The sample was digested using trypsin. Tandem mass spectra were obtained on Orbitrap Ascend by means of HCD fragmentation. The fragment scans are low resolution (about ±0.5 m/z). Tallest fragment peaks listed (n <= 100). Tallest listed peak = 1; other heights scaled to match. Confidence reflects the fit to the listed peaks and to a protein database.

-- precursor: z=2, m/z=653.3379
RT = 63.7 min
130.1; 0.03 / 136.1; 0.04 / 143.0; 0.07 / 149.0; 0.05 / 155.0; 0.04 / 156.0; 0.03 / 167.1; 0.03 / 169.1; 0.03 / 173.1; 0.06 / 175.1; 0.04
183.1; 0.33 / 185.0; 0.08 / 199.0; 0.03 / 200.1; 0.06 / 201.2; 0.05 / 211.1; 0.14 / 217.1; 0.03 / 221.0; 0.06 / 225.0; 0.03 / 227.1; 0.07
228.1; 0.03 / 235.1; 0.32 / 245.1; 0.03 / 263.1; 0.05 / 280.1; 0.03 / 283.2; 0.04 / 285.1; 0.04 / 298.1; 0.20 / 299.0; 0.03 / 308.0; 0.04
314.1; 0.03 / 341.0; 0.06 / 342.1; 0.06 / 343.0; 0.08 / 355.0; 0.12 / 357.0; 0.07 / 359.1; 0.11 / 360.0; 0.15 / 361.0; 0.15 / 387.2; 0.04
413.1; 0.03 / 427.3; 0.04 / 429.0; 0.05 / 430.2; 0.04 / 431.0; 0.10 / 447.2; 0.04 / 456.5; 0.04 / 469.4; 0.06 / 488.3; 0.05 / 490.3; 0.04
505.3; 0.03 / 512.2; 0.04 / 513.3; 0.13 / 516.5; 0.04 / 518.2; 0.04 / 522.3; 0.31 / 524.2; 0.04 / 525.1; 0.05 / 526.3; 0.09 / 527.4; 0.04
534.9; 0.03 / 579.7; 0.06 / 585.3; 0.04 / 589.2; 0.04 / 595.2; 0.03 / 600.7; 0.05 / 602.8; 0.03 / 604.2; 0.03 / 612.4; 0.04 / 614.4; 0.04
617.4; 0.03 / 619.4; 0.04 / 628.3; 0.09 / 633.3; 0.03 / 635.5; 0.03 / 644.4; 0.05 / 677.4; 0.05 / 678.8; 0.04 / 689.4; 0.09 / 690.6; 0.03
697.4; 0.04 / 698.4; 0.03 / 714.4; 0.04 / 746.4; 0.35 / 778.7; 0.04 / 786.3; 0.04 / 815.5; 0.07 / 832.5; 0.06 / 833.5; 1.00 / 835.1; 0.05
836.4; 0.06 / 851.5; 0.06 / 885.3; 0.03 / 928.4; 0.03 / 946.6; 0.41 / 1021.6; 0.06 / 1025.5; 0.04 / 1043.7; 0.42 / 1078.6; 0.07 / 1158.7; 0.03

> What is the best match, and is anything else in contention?
1) DFPLSGYVELR(+10), probability 0.99

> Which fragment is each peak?
mz,ion
833.5,y(7)
1043.7,y(9)
946.6,y(8)
746.4,y(6)
235.1,a(2)
522.3,y(9)(2+)
298.1,y(2)
360.0,b(3)
513.3,y(9)-H2O(2+)
526.3,y(4)
689.4,y(5)
185.0,y(1)
815.5,y(7)-H2O
263.1,b(2)
136.1,imm. Y
527.4,y(4)+i
1025.5,y(9)-H2O
427.3,y(3)
245.1,b(2)-H2O
617.4,b(6)
690.6,y(5)+i
167.1,y(1)-H2O

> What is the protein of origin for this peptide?
NADH dehydrogenase [ubiquinone] iron-sulfur protein 3, mitochondrial (NDUFS3, O75489), residues 201 to 211.